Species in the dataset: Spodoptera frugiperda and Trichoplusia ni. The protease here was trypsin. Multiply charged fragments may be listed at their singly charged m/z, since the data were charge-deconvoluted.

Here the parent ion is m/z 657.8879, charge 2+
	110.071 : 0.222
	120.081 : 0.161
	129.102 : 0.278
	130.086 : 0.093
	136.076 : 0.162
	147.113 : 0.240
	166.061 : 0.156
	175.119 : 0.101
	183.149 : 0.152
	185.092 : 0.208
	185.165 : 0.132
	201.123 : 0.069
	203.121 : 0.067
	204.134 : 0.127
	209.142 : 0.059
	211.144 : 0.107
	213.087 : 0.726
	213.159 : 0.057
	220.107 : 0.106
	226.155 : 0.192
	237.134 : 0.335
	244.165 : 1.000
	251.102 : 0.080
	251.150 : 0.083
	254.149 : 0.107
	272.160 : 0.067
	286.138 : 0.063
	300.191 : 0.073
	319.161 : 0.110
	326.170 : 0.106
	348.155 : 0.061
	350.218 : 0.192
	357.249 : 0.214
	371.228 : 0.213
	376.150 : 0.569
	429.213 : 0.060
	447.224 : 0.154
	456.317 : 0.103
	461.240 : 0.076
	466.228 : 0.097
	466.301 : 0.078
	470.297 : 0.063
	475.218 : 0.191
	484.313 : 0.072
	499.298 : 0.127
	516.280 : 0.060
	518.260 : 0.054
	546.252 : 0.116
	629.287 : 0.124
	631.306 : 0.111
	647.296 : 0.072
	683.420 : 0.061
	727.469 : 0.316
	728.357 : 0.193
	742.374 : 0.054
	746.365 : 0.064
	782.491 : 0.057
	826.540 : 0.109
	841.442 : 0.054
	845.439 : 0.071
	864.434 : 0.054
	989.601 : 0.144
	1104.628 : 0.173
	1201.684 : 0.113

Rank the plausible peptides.
- IPDYVATVVLPK: 99%

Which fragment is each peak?
y1-H2O+: 129.10
y1-NH3+: 130.09
immonium Y: 136.08
y1+: 147.11
a2+: 183.15
b2+: 211.14
y2-H2O+: 226.16
y2+: 244.17
internal VAT-H2O: 254.15
internal VAT: 272.16
internal TVV: 300.19
b3+: 326.17
y3+: 357.25
internal VATV: 371.23
internal PDY: 376.15
y4+: 456.32
internal PDYV: 475.22
internal PDYVA: 546.25
y7+: 727.47
b7-H2O+: 742.37
y8+: 826.54
b8-H2O+: 841.44
y9+: 989.60
y10+: 1104.63
y11+: 1201.68